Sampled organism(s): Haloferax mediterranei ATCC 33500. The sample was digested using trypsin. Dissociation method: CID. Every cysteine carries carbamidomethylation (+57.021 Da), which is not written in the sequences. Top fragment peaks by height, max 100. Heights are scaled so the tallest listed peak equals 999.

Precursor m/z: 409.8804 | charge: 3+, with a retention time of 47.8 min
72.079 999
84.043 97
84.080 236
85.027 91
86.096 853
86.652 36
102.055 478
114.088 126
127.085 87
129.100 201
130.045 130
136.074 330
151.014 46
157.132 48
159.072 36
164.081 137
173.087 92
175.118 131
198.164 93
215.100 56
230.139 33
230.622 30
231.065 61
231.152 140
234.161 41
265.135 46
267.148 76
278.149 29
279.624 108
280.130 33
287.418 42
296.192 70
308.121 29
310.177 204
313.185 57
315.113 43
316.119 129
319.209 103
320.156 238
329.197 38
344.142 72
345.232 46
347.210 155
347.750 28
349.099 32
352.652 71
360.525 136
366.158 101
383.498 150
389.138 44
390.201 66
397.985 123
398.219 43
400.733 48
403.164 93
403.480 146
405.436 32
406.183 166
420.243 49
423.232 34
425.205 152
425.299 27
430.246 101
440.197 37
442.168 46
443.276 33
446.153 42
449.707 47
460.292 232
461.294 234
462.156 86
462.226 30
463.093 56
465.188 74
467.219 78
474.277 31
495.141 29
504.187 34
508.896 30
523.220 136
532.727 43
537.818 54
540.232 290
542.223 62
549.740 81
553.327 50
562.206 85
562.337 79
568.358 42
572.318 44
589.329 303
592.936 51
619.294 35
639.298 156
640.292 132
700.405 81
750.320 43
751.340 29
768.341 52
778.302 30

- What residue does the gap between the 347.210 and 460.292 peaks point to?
  Between the peaks lies a gap of 113.082, matching leucine or isoleucine (L/I), for which the residue mass is 113.084.

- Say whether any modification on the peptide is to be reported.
  None.

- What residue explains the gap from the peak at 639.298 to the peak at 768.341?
  The distance between the peaks is 129.043, which fits the residue mass of glutamate (E), 129.043.

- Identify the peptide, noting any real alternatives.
  KAFLEVDDYK
How sure: 99%

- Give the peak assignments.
  immonium V at 72.079, immonium L/I at 86.096, immonium E at 102.055, immonium Y at 136.074, b5 at 589.329, y4 at 540.232, y5²⁺ at 320.156, immonium K-NH3 at 84.080, b4 at 460.292, y2 at 310.177, y5 at 639.298, b3 at 347.210, y3 at 425.205, a3 at 319.209, immonium E-H2O at 84.043, int. FLE at 390.201, y6 at 768.341, b5-NH3 at 572.318, y6-H2O at 750.320, b3-H2O at 329.197

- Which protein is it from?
  Phosphoesterase (hflC, I3R2N0), residues 108 to 117.

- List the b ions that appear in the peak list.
  b3, b4 and b5.

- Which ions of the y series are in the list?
  y2, y3, y4, y5 and y6.

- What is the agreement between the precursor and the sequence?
  By calculation the m/z is 409.8800, which means an error of +0.9 ppm.